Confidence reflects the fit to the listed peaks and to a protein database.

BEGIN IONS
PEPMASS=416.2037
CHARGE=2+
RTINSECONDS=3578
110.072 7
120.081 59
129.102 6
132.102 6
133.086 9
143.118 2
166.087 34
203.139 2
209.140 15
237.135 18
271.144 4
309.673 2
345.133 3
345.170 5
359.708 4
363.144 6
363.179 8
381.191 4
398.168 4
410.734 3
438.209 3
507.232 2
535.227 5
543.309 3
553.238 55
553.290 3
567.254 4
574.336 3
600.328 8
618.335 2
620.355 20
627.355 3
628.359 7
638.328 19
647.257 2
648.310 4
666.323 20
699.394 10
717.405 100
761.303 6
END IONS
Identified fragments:
166.09  y(1) +F
237.14  b(2) +HV
381.19  b(4) +GS
438.21  b(5) +G
553.24  b(6) +D
666.32  b(7) +L
363.18  b(4)-H2O
535.23  b(6)-H2O
648.31  b(7)-H2O
209.14  a(2)
638.33  a(7)
110.07  imm. H
120.08  imm. F
Best candidate: HVGSGDLF - almost certain
Modifications: none
Monoisotopic mass: 830.3923 Da
Intensity explained: 52%
Backbone bonds with an ion: 5 of 7
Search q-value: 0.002
Organism: Homo sapiens

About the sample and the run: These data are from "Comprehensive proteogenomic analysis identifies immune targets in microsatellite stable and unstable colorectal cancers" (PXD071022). Sample organism: Homo sapiens. Conditions of this sample: material: primary tumor tissue (colon); clinical group: colorectal adenocarcinoma; extract: HLA class I peptides (W6/32 immunoprecipitation). Peptides analyzed as is, no protease digest. Which instrument? Orbitrap Ascend.